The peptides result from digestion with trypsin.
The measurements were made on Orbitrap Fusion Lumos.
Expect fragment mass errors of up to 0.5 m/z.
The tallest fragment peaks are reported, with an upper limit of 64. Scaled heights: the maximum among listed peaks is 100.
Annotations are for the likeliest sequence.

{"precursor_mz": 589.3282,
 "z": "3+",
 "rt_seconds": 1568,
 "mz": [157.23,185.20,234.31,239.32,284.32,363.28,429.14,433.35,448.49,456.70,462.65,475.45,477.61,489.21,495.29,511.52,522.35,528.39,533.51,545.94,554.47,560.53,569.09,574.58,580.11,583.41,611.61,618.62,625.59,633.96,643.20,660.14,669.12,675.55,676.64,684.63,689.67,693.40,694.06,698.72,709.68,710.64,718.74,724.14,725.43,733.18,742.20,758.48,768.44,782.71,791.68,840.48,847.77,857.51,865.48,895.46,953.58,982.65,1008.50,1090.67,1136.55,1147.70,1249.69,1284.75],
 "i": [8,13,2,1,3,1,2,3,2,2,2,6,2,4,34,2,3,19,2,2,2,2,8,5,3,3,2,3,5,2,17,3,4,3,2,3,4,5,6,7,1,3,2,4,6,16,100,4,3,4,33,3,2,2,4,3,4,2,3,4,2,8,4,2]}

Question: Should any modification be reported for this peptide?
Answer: None to report.

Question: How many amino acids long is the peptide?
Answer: Its length is 17 residues.

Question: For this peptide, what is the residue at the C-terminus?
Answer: It is lysine (K).

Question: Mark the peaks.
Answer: 234.31 y2 +SK, 475.45 y5 +GAI, 725.43 y7 +HI, 840.48 y8 +D, 953.58 y9 +L, 1090.67 y10 +H, 1147.70 y11 +G, 574.58 y11^2, 1284.75 y12 +H, 643.20 y12^2, 693.40 y13^2 +T, 742.20 y14^2 +P, 495.29 y14^3, 791.68 y15^2 +V, 528.39 y15^3, 185.20 b2 +AI, 284.32 b3 +V, 710.64 b14^2, 633.96 y12-18^2, 733.18 y14-18^2, 157.23 a2

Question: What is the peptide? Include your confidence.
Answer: AIVPTHGHLDHIGAISK
Conf.: secure

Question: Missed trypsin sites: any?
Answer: Zero.